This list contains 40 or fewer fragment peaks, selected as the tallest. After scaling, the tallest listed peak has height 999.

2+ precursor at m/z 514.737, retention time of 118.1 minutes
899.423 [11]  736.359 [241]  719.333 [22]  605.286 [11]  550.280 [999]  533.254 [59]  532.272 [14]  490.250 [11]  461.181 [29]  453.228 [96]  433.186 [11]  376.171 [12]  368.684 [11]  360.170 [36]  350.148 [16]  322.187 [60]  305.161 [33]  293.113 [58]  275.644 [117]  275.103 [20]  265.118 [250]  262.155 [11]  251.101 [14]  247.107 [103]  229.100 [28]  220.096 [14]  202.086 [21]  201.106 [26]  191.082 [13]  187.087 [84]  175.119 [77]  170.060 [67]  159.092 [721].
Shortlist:
#1 EYWPMFR (prob. 0.99)
Modified residues: none | Elemental formula: C50H65N11O11S | Matched intensity: 89% | Bond coverage: 6 of 6
Peak labels:
159.09: W immonium
175.12: y1
201.11: internal-PM-CO
229.10: internal-PM
265.12: a2
275.10: b2-H2O
275.64: y4++
293.11: b2
305.16: y2-NH3
322.19: y2
350.15: internal-YW
360.17: y5-NH3++
368.68: y5++
376.17: internal-PMF
453.23: y3
461.18: b3-H2O
532.27: y4-H2O
533.25: y4-NH3
550.28: y4
719.33: y5-NH3
736.36: y5
899.42: y6

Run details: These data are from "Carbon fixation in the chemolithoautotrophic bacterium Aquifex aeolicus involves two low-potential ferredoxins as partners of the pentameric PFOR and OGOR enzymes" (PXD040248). The biological material was derived from Aquifex aeolicus. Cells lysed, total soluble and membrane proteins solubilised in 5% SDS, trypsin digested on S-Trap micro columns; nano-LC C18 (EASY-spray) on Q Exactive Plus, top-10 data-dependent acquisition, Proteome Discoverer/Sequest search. The digestion used trypsin. Fragmented by HCD.